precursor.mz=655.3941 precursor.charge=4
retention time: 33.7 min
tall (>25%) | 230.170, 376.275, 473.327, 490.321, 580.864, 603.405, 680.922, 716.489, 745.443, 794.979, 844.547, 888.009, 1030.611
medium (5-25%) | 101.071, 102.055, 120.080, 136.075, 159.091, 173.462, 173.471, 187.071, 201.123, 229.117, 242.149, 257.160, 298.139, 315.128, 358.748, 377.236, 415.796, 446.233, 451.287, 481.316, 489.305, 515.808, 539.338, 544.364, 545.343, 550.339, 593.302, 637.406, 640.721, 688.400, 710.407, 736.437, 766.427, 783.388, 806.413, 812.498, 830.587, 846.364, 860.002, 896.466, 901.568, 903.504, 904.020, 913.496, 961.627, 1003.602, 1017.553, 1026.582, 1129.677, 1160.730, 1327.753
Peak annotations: 101.071: imm. Q, 102.055: imm. E, 120.080: imm. F, 187.071: internal-GE, 201.123: internal-SI, 229.117: internal-EV, 230.170: whole tag, 242.149: internal-LQ, 315.128: internal-QGE, 376.275: y1, 377.236: b1, 415.796: y3²⁺, 473.327: y2, 481.316: y4²⁺, 489.305: internal-MK[+229.1629], 490.321: b2, 545.343: y5²⁺, 580.864: y6²⁺, 603.405: b3, 637.406: y7²⁺, 680.922: y8²⁺, 688.400: internal-AQMK[+229.1629], 716.489: b4, 736.437: y9-H2O²⁺, 745.443: y9²⁺, 794.979: y10²⁺, 830.587: y3, 844.547: b5, 888.009: y12²⁺, 901.568: b6, 961.627: y4, 1030.611: b7, 1129.677: b8, 1160.730: y6, 1327.753: b10-H2O
Ranking:
1. [+229.1629]-FLILQGEVESIAQMK[+229.1629]PK[+229.1629]: confident
Molecular formula: C112[13C]12H207N24[15N]3O31S
Calculated monoisotopic mass: 2617.5486 Da
Bonds covered: 16 of 16
Source protein: Structural maintenance of chromosomes protein 4 (CTHT_0017120, G0S2G2)
Observed mass: 2617.547 Da

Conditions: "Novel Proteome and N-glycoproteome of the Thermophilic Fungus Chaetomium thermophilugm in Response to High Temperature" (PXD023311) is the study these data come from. Sample source (organism): Thermochaetoides thermophila. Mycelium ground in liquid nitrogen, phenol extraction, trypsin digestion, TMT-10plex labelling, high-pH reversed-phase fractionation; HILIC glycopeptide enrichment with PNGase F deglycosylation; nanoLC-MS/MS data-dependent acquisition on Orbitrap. Sample details: strain: CGMCC 3.17990; material: mycelium; medium: CCM medium; time: 3 days growth; temperature: 30, 50 and 55 °C mixed in one TMT set; fraction: 5. Protease for the digest: trypsin. Tandem mass spectra were obtained on Q Exactive Plus by means of HCD fragmentation.